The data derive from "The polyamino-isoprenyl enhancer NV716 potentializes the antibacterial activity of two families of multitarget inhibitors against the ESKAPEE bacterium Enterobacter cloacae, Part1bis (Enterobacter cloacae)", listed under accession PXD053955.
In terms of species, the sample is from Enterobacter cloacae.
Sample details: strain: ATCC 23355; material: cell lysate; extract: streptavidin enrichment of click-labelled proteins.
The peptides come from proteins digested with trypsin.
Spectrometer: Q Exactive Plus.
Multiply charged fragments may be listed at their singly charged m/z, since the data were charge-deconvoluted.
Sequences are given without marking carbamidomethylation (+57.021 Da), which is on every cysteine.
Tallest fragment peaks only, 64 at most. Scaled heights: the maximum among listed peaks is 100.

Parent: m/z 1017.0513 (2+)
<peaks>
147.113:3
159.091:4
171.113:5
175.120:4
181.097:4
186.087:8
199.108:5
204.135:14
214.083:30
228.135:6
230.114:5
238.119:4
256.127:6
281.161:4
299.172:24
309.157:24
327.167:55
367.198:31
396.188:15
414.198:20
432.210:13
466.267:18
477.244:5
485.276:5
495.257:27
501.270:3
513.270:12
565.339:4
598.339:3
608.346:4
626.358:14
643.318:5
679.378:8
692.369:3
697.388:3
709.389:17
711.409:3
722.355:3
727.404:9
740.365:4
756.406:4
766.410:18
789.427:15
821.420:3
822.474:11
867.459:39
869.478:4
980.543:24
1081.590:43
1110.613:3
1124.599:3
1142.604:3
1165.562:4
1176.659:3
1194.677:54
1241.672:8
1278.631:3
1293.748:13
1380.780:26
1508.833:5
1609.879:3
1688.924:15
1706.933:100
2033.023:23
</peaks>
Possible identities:
1. (fo)-NAIPTQSVLTITSNVVYGK	very likely
Calculated monoisotopic mass: 2032.0841 Da
Mass error: +2.0 ppm
Backbone bonds with an ion: 17 of 18
Stretches of unproven order: N1-A2
Peak identities:
- y16, 1706.933
- b3, 327.167
- y11, 1194.677
- y10, 1081.590
- y8, 867.459
- y3, 367.198
- b2, 214.083
- y13, 1380.780
- a3, 299.172
- b3-H2O, 309.157
- y9, 980.543
- internal PTQS, 414.198
- y4, 466.267
- y7, 766.410
- y16-H2O, 1688.924
- y2, 204.135
- y12, 1293.748
- internal PTQSV, 513.270
- y6, 679.378
- a2, 186.087
- internal TQ, 230.114
- internal PT, 199.108
- y14, 1508.833
- internal PT-CO, 171.113
- y5, 565.339
- internal PT-H2O, 181.097
- b7, 740.365
- y1, 147.113
- b8-H2O, 821.420
- b7-H2O, 722.355
- y11-H2O, 1176.659
- y15, 1609.879